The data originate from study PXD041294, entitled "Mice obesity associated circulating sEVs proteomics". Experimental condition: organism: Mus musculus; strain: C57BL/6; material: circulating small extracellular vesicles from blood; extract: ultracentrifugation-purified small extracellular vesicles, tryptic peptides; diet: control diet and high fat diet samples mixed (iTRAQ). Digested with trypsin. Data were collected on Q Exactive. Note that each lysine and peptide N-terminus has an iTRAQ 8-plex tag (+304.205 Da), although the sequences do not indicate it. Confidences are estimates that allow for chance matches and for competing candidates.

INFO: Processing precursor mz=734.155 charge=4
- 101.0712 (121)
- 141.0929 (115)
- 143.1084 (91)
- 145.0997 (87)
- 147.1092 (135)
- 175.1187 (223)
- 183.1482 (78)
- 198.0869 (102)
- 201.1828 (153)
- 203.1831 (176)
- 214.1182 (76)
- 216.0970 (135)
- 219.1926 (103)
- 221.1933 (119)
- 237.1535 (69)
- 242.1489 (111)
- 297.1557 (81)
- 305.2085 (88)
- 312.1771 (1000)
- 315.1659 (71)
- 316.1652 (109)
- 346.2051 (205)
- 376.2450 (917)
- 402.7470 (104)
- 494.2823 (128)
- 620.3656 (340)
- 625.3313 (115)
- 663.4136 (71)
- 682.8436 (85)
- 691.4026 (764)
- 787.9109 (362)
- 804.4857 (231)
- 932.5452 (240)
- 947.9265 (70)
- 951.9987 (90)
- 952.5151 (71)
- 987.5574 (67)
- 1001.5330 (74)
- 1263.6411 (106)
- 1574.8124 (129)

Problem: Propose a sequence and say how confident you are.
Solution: APFALQVNTLPLN[+0.9840]FDKAGDHR (confidence 98%)

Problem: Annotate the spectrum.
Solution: 101.0712: immonium Q | 175.1187: y1 | 198.0869: NT-H2O internal | 214.1182: VN internal | 216.0970: NT internal | 242.1489: LQ internal | 297.1557: VNT-H2O internal | 305.2085: intact tag | 312.1771: y2 | 315.1659: VNT internal | 316.1652: PFA internal | 376.2450: b1 | 494.2823: y6 2+ | 620.3656: b3 | 625.3313: y8 2+ | 663.4136: a4 | 682.8436: y9 2+ | 691.4026: b4 | 787.9109: y11 2+ | 804.4857: b5 | 932.5452: b6 | 951.9987: y14 2+ | 987.5574: y6 | 1001.5330: y15 2+ | 1574.8124: y11

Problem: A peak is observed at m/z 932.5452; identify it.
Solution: The ion at m/z 932.5452 is b6, corresponding to the first 6 residues (APFALQ), charge 1+.

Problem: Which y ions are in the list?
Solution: y1, y2, y6, y8, y9, y11, y14 and y15.

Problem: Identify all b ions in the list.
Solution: b1, b3, b4, b5 and b6.

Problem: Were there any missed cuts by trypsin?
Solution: The sequence shows 1: after K16.